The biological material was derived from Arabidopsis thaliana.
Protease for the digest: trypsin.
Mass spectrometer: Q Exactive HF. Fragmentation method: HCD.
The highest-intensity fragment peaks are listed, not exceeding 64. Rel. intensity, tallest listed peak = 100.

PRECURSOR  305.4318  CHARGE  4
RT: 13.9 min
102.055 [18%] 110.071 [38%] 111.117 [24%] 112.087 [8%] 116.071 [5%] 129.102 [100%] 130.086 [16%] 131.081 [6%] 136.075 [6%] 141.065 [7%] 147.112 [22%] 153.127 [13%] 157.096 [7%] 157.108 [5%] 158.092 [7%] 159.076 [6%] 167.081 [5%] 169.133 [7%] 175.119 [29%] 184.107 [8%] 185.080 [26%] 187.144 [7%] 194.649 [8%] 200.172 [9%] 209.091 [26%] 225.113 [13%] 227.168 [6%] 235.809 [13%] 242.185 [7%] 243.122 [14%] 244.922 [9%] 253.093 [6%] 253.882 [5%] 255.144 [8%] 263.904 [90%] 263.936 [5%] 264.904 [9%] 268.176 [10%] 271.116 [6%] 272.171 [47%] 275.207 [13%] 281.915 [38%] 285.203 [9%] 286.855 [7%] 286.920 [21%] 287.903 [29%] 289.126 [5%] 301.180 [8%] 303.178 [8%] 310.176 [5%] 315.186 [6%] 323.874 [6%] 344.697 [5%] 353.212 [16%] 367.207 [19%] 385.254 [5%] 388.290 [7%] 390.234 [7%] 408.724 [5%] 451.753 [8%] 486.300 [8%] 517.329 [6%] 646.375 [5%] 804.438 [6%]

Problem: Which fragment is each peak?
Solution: y1 +R at 175.12 | y2 +P at 272.17 | y3 +L at 385.25 | y4 +T at 486.30 | b2 +RK at 285.20 | b6²⁺ at 367.21 | y1-H2O at 157.11 | y1-NH3 at 158.09 | y2-NH3 at 255.14 | y5-H2O²⁺ at 303.18 | b2-NH3 at 268.18 | b7-H2O²⁺ at 408.72 | immonium H at 110.07 | immonium R-NH3 at 112.09

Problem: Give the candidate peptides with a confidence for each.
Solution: RKPVDHTLPR [very strong, 99%]

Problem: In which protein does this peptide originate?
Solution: Receptor-like cytoplasmic kinase 1 (CARK1, Q9LUT0), residues 273 to 282 (shared; other genes: 3).

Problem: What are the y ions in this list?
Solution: y1, y2, y3 and y4.